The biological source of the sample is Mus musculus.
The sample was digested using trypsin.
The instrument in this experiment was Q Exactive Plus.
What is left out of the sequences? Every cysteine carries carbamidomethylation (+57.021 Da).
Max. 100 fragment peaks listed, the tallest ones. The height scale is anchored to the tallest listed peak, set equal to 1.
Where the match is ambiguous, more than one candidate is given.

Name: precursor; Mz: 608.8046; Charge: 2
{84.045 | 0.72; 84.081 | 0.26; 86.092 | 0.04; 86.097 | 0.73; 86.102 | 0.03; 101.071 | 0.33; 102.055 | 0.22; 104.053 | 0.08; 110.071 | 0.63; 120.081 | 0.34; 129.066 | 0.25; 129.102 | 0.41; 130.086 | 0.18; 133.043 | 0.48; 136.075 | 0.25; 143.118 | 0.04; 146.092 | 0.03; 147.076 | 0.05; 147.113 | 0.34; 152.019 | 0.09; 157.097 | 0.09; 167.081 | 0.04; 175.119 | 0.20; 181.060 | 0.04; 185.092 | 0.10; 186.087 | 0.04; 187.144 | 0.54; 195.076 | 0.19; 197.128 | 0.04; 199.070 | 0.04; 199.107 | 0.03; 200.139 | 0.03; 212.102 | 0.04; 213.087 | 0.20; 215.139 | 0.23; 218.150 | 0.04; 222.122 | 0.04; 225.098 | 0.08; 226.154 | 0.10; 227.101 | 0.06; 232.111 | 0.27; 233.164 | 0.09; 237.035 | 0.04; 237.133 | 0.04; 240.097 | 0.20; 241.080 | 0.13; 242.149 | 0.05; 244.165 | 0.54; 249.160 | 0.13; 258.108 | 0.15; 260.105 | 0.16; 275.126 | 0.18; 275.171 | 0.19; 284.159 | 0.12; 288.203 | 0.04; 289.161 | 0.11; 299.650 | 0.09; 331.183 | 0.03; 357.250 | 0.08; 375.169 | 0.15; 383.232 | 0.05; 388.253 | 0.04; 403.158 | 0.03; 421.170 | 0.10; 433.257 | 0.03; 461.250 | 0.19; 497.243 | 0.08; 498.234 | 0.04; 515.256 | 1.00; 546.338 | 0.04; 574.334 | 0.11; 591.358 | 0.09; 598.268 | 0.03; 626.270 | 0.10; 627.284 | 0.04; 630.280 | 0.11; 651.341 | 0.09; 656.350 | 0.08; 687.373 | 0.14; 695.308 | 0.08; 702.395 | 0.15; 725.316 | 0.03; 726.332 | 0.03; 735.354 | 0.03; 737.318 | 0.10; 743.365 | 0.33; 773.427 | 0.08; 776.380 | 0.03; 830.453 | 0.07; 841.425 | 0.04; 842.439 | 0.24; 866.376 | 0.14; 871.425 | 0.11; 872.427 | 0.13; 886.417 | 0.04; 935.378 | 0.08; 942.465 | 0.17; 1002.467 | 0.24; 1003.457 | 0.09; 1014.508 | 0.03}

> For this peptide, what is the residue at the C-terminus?
Arginine (R).

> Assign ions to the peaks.
mz,ion
175.119,y(1) +R
289.161,y(2) +N
515.256,y(4) +PE
630.280,y(5) +D
743.365,y(6) +I
842.439,y(7) +V
1002.467,y(8) +C
215.139,b(2) +TL
375.169,b(3) +C
497.243,y(4)-H2O
498.234,y(4)-NH3
726.332,y(6)-NH3
197.128,b(2)-H2O
187.144,a(2)
84.045,imm(E-H2O)
86.097,imm(L/I)
102.055,imm(E)
133.043,imm(C(cam))

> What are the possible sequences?
* TLCVIDPENR | 99%

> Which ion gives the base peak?
You are looking at y(4) at m/z 515.256, which corresponds to the last 4 residues (PENR), charge 1+.

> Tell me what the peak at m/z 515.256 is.
m/z: 515.256 | Ion: y(4) | Description: the last 4 residues (PENR), charge 1+

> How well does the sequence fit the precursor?
+2.4 ppm, based on a calculated m/z of 608.8032.